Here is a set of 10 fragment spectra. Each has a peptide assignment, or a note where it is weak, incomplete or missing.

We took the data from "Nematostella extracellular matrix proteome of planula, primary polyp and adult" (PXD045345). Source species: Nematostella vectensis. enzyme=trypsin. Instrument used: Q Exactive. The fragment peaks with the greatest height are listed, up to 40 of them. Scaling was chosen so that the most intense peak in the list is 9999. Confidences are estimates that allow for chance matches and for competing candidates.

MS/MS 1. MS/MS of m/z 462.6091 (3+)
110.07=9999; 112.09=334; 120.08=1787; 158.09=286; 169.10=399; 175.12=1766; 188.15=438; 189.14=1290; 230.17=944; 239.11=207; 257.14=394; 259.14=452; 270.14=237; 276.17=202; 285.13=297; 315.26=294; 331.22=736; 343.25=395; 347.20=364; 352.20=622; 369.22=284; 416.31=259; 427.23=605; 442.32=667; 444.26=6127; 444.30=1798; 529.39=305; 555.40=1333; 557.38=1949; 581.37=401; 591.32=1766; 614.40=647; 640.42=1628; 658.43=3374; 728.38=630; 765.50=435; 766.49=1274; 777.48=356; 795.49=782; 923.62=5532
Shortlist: {"[TMT6plex]-TLITHFPATR": "99%"}
Formula: C61[13C]4H105N16[15N]O16
Species: Nematostella vectensis
Peak labels: 110.07 is Imm-H; 444.26 is y4; 658.43 is b4; 557.38 is b3; 444.30 is b2; 120.08 is Imm-F; 175.12 is y1; 591.32 is y5; 640.42 is b4-H2O; 230.17 is whole tag; 795.49 is b5; 331.22 is b1; 728.38 is y6; 352.20 is int. ITH; 427.23 is y4-NH3; 259.14 is y2-NH3; 169.10 is int. PA; 257.14 is int. HF-CO; 347.20 is y3; 777.48 is b5-H2O; 112.09 is Imm-R-NH3; 529.39 is a3; 285.13 is int. HF; 158.09 is y1-NH3; 416.31 is a2; 270.14 is int. PAT; 239.11 is int. TH; 276.17 is y2

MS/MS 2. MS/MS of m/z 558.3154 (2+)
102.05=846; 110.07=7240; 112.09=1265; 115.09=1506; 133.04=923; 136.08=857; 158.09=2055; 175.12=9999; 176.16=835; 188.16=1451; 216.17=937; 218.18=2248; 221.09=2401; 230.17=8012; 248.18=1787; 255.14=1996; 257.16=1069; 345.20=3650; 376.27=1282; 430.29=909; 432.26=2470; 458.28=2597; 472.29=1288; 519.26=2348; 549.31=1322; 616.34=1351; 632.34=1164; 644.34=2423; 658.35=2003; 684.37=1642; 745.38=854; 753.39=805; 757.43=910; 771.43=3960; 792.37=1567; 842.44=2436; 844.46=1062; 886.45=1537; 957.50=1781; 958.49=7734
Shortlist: {"[TMT6plex]-DLPESAVR": "98%"}
Formula: C45[13C]4H83N12[15N]O16
Species: Nematostella vectensis
Peak labels: 175.12 is y1; 230.17 is whole tag; 771.43 is y7; 345.20 is b1; 458.28 is b2; 432.26 is y4; 842.44 is b6; 158.09 is y1-NH3; 658.35 is y6; 684.37 is b4; 549.31 is prec-H2O(2+); 112.09 is Imm-R-NH3; 257.16 is y2-NH3; 430.29 is a2; 102.05 is Imm-E; 753.39 is b5-H2O

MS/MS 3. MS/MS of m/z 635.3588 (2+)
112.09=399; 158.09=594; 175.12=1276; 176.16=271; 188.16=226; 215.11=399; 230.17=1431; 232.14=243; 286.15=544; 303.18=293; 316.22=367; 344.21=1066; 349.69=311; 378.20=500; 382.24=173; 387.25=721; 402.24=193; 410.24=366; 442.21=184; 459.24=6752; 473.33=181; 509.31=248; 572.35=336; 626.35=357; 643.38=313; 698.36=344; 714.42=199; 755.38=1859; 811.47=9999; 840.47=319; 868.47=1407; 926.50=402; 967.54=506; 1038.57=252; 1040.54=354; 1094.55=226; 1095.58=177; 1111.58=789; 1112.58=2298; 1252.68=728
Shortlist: {"[TMT6plex]-NDPAAGLVAGR": "99%"}
Formula: C51[13C]4H93N16[15N]O17
Species: Nematostella vectensis
Peak labels: 811.47 is y9; 459.24 is b2; 755.38 is b6; 230.17 is whole tag; 868.47 is b7; 175.12 is y1; 344.21 is b1; 158.09 is y1-NH3; 286.15 is y3-NH3; 967.54 is b8; 926.50 is y10; 215.11 is y2-NH3; 112.09 is Imm-R-NH3; 316.22 is a1; 410.24 is int. PAAGL; 626.35 is prec-H2O(2+); 698.36 is b5; 572.35 is y6; 840.47 is a7; 643.38 is y7; 303.18 is y3; 1038.57 is b9; 509.31 is int. PAAGLV; 232.14 is y2; 714.42 is y8; 402.24 is y4; 442.21 is b2-NH3

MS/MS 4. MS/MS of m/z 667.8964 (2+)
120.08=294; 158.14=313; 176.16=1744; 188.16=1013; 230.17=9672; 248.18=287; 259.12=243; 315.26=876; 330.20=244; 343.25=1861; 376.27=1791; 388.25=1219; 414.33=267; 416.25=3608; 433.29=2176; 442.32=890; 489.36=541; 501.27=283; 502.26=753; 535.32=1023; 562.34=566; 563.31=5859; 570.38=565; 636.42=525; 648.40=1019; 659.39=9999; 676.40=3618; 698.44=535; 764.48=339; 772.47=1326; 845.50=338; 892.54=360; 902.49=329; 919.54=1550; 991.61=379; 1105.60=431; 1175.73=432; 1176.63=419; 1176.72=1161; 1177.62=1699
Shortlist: {"[TMT6plex]-WFIPEGK[TMT6plex]": "99%"}
Formula: C60[13C]8H101N11[15N]2O14
Species: Nematostella vectensis
Peak labels: 659.39 is y4; 230.17 is whole tag; 563.31 is b2; 676.40 is b3; 416.25 is b1; 433.29 is y2; 376.27 is y1; 919.54 is y6; 772.47 is y5; 388.25 is a1; 535.32 is a2; 648.40 is a3; 562.34 is y3; 902.49 is b5; 120.08 is Imm-F; 330.20 is y4(2+)

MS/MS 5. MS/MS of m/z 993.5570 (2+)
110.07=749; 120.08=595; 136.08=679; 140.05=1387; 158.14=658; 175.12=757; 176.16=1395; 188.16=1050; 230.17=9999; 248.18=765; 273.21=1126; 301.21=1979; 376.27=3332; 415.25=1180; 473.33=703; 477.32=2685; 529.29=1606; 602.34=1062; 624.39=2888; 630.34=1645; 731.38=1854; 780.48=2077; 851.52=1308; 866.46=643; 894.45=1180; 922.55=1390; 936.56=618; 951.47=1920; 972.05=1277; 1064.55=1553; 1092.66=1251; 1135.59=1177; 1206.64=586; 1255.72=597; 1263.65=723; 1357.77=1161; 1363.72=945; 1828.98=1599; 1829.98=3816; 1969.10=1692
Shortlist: {"[TMT6plex]-ANNTTYGLAAGVFTK[TMT6plex]": "99%"}
Formula: C84[13C]8H146N20[15N]2O26
Peak labels: 230.17 is whole tag; 376.27 is y1; 624.39 is y3; 477.32 is y2; 780.48 is y5; 301.21 is b1; 951.47 is b7; 731.38 is b5; 630.34 is b4; 529.29 is b3; 1064.55 is b8; 922.55 is y7; 851.52 is y6; 1092.66 is y9; 415.25 is b2; 894.45 is b6; 1135.59 is b9; 273.21 is a1; 602.34 is a4; 1263.65 is b11; 136.08 is Imm-Y; 866.46 is a6; 1255.72 is y10; 120.08 is Imm-F; 1206.64 is b10

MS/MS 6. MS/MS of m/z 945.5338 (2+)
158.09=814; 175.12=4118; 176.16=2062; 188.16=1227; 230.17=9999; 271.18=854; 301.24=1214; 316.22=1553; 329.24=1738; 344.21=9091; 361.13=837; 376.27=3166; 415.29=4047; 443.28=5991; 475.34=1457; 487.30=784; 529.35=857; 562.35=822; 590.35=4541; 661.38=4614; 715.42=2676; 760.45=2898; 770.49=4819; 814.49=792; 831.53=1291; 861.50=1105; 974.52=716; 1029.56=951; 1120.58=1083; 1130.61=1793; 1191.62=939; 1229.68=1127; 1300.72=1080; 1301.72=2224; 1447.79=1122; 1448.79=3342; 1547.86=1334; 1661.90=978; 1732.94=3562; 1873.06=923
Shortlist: {"[TMT6plex]-NVFAVTSGDALVAQLR": "99%"}
Formula: C81[13C]4H141N22[15N]O25
Species: Nematostella vectensis
Peak labels: 230.17 is whole tag; 344.21 is b1; 443.28 is b2; 770.49 is y7; 661.38 is b4; 590.35 is b3; 175.12 is y1; 415.29 is a2; 760.45 is b5; 1130.61 is y11; 316.22 is a1; 1229.68 is y12; 1447.79 is y14; 861.50 is b6; 1120.58 is b9; 1300.72 is y13; 1029.56 is y10; 1191.62 is b10; 271.18 is y2-NH3; 361.13 is int. TSGD; 562.35 is a3; 158.09 is y1-NH3; 487.30 is y4

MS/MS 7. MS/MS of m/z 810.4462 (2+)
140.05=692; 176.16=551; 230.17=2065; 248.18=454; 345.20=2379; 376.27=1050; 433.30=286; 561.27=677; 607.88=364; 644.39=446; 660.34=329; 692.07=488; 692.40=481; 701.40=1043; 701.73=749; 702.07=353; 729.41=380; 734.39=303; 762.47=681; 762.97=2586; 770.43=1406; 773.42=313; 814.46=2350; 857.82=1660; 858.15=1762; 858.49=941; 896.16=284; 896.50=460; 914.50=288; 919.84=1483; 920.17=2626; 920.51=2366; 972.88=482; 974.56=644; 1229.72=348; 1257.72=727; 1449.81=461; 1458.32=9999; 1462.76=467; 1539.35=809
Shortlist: {"[TMT6plex]-SEDVIINEDK[TMT6plex]": "90%"}
Formula: C64[13C]8H120N14[15N]2O25
Species: Nematostella vectensis
Peak labels: 230.17 is whole tag; 376.27 is y1; 561.27 is b3; 660.34 is b4; 773.42 is b5; 734.39 is y4

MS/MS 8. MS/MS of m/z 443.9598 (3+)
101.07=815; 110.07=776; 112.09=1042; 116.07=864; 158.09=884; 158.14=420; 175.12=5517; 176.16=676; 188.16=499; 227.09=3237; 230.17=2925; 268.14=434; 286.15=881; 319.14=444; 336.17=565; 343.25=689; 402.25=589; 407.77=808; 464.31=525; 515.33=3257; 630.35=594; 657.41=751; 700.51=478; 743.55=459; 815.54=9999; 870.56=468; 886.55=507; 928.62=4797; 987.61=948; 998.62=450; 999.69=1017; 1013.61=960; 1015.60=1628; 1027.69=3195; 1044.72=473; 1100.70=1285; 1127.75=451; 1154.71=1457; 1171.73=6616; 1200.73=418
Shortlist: {"[TMT6plex]-LK[TMT6plex]DIVQR": "95%"}
Formula: C54[13C]8H110N14[15N]2O15
Peak labels: 815.54 is b3; 175.12 is y1; 928.62 is b4; 515.33 is y4; 1027.69 is b5; 230.17 is whole tag; 112.09 is Imm-R-NH3; 999.69 is a5; 987.61 is y6; 158.09 is y1-NH3; 286.15 is y2-NH3; 101.07 is Imm-Q; 343.25 is b1; 630.35 is y5; 402.25 is y3; 700.51 is b2

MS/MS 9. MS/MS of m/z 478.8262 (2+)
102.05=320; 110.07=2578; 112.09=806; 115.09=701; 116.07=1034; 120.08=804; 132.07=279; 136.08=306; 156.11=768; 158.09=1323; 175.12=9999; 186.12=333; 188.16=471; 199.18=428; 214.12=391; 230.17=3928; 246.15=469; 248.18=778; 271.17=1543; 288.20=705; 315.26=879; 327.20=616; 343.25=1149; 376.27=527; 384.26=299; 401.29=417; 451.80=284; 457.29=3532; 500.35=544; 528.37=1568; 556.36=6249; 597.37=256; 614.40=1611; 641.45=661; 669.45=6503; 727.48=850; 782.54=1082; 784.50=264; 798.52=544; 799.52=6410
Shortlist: not identified

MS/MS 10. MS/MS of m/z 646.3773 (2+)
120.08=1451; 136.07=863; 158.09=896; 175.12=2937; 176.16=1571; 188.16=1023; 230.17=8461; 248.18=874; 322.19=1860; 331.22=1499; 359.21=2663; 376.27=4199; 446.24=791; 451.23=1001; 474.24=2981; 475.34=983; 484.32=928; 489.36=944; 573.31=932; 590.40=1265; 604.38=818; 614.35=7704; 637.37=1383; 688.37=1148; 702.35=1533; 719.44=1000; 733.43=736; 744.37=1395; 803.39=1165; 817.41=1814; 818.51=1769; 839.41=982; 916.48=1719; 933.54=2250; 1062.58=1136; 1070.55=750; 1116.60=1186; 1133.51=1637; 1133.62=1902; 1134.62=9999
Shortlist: {"[TMT6plex]-EDVETLK[TMT6plex]": "90%"}
Formula: C51[13C]8H100N10[15N]2O19
Species: Nematostella vectensis
Peak labels: 230.17 is whole tag; 376.27 is y1; 474.24 is b2; 359.21 is b1; 933.54 is y6; 818.51 is y5; 916.48 is b6; 702.35 is b4; 331.22 is a1; 637.37 is prec-H2O(2+); 590.40 is y3; 803.39 is b5; 719.44 is y4; 489.36 is y2; 573.31 is b3; 446.24 is a2